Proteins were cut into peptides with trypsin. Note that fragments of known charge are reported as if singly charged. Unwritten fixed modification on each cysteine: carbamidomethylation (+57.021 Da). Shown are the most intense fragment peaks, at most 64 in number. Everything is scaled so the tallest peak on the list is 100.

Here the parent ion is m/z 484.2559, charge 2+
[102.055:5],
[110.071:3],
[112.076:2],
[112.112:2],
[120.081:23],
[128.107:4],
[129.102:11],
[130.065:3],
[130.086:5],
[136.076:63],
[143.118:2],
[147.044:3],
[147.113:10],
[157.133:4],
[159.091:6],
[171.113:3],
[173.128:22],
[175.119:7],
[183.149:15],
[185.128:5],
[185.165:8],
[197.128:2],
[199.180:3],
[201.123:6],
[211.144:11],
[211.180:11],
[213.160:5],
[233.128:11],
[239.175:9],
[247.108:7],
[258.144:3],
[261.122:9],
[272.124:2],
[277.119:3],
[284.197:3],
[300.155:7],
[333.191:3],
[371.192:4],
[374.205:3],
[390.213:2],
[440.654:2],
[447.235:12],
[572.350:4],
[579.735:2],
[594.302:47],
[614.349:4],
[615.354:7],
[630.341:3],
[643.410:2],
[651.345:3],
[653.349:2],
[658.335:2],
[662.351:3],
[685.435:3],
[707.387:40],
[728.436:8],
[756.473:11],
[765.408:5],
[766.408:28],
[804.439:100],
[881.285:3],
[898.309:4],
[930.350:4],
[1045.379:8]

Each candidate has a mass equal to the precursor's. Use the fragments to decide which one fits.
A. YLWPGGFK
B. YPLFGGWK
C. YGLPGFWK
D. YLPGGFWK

B - YPLFGGWK. Matched b and y ions stand at 2 for A, 9 for B, 3 for C and 5 for D.

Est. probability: 99%
Assignments: y1 = 147.113, y2 = 333.191, y3 = 390.213, y4 = 447.235, y5 = 594.302, y6 = 707.387, y7 = 804.439, b2 = 261.122, b3 = 374.205, y1-H2O = 129.102, y1-NH3 = 130.086, a2 = 233.128, internal PL-CO = 183.149, internal PL = 211.144, internal PLFGGW = 658.335, imm. F = 120.081, imm. Y = 136.076, imm. W = 159.091